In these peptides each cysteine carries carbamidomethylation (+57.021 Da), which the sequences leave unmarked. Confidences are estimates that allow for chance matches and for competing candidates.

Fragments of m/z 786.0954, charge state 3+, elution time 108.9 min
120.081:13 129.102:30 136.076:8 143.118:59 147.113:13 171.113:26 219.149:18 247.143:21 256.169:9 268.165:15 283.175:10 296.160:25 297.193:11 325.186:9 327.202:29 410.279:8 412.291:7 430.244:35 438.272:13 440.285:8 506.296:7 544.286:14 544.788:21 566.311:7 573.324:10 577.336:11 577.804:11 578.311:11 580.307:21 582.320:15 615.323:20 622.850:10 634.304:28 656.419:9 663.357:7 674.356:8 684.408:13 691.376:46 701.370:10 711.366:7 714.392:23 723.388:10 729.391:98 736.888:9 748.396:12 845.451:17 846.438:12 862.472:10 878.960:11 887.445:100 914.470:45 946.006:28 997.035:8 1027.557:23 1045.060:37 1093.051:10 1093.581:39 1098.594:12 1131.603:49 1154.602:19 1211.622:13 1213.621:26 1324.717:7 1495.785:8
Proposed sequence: GLPPTPIANPGKDALEAVANPWK
ID confidence: 99%
Modified residues: none
Molecular formula: C108H170N28O31
Theoretical neutral mass: 2355.2587 Da
Intensity explained: 50%
Bond coverage: 13 of 22
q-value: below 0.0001
Observed mass: 2355.264 Da
Order not fixed by the main ion series: G1-L2, P4-T5, P6-N9, P10-K12, E16-A17, P21-W22
Interpreted peaks:
120.081 13 ?
129.102 30 y(1)-H2O
136.076 8 ?
143.118 59 a(2)
147.113 13 y(1)
171.113 26 b(2)
219.149 18 ?
247.143 21 ?
256.169 9 ?
268.165 15 b(3)
283.175 10 int. PGK
296.160 25 int. PPT
297.193 11 ?
325.186 9 ?
327.202 29 ?
410.279 8 ?
412.291 7 ?
430.244 35 y(3)
438.272 13 ?
440.285 8 ?
506.296 7 int. PPTPI
544.286 14 y(4)
544.788 21 ?
566.311 7 ?
573.324 10 ?
577.336 11 int. PPTPIA
577.804 11 ?
578.311 11 ?
580.307 21 ?
582.320 15 int. PGKDAL
615.323 20 y(5)
622.850 10 ?
634.304 28 ?
656.419 9 ?
663.357 7 ?
674.356 8 ?
684.408 13 ?
691.376 46 ?
701.370 10 ?
711.366 7 ?
714.392 23 y(6)
723.388 10 ?
729.391 98 y(21)+++
736.888 9 ?
748.396 12 y(14)++
845.451 17 ?
846.438 12 ?
862.472 10 b(18)-H2O++
878.960 11 ?
887.445 100 ?
914.470 45 y(8)
946.006 28 y(18)++
997.035 8 ?
1027.557 23 y(9)
1045.060 37 y(20)++
1093.051 10 ?
1093.581 39 y(21)++
1098.594 12 y(10)
1131.603 49 ?
1154.602 19 ?
1211.622 13 ?
1213.621 26 y(11)
1324.717 7 ?
1495.785 8 y(14)

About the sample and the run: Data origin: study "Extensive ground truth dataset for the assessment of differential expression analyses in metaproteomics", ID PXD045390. Protease for the digest: trypsin. Spectra from Orbitrap Exploris 480, fragmentation method HCD.